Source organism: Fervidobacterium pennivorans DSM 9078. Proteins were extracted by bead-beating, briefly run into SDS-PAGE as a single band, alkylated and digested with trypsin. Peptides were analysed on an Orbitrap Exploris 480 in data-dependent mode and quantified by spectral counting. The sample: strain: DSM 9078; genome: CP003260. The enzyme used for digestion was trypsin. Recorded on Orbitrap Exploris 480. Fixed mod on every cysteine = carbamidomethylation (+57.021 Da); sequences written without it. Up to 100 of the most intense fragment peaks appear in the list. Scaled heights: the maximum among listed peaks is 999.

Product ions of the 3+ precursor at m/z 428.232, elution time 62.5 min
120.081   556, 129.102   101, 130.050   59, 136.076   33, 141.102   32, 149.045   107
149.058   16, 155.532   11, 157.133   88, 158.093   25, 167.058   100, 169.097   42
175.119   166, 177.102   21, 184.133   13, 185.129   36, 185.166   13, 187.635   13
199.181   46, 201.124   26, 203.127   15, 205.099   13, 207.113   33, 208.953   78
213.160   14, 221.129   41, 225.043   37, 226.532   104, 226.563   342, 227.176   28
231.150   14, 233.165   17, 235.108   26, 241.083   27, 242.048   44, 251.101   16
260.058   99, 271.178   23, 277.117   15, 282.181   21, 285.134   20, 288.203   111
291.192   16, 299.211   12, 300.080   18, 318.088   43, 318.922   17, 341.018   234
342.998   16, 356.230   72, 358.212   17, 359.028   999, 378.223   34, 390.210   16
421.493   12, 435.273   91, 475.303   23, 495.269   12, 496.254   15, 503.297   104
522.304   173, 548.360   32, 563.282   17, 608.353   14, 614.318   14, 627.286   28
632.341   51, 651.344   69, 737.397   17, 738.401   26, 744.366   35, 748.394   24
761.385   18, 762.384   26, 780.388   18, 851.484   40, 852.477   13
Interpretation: KGLGFEESFLR (confidence 99%)
Modified residues: none
Chemical formula: C59H91N15O17
Calculated mass: 1281.6717 Da
Matched intensity: 33%
Bonds covered: 8 of 10
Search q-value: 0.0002
Protein match: DUF3352 domain-containing protein (Ferpe_0476, H9UAS2)
Protein positions: 66-76
Protein's organism: Fervidobacterium pennivorans
Measured neutral mass: 1281.674 Da
Labelled peaks:
175.119 → y1
288.203 → y2
435.273 → y3
522.304 → y4
651.344 → y5
780.388 → y6
299.211 → b3
356.230 → b4
503.297 → b5
632.341 → b6
761.385 → b7
158.093 → y1-NH3
271.178 → y2-NH3
762.384 → y6-H2O
169.097 → b2-NH3
282.181 → b3-NH3
141.102 → b3-H2O++
475.303 → a5
120.081 → immonium F
Looks chimeric with: FPAILEIHGGPK [z=3] - y4 358.212, y5 495.269, y6 608.353, y7 737.397